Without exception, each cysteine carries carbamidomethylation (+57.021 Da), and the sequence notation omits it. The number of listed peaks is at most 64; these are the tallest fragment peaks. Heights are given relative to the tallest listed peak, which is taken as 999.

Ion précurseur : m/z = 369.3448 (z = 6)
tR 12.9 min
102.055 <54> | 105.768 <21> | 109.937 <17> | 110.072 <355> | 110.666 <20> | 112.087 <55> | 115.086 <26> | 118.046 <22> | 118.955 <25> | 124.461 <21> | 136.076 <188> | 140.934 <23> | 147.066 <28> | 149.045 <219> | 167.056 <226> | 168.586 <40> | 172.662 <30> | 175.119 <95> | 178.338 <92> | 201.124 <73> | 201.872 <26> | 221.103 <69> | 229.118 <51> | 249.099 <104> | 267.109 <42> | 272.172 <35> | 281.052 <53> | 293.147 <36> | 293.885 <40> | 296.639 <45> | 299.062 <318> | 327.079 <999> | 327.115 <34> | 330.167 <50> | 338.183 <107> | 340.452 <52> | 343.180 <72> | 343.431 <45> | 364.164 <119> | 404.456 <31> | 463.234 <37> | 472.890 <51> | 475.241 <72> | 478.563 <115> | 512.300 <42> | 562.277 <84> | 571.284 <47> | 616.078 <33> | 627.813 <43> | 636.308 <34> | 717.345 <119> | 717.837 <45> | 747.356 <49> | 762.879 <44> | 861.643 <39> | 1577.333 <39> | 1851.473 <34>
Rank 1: SPEHVEVYERTHGQSHYR, 0.90
Formula: C95H139N31O31; Precursor error: -0.1 ppm; Explained intensity: 31%; Bonds covered: 7 of 17; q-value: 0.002; Source protein: Protamine-2 (PRM2, P04554); Taxon: Homo sapiens; Specificity: one end was not made by the enzyme; Residues whose order the peaks leave open: S1-V7, Y8-E9, R10-H12, G13-Q14
Ion assignments: 175.119 [y1], 338.183 [y2], 475.241 [y3], 562.277 [y4], 747.356 [y6], 571.284 [y9(2+)], 717.345 [y11(2+)], 478.563 [y11(3+)], 364.164 [internal PEH], 463.234 [internal PEHV], 102.055 [immonium E], 110.072 [immonium H], 112.087 [immonium R-17], 136.076 [immonium Y]

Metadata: The biological source of the sample is Homo sapiens. Digestion protease: trypsin. Tandem mass spectra were obtained on Orbitrap Fusion Lumos.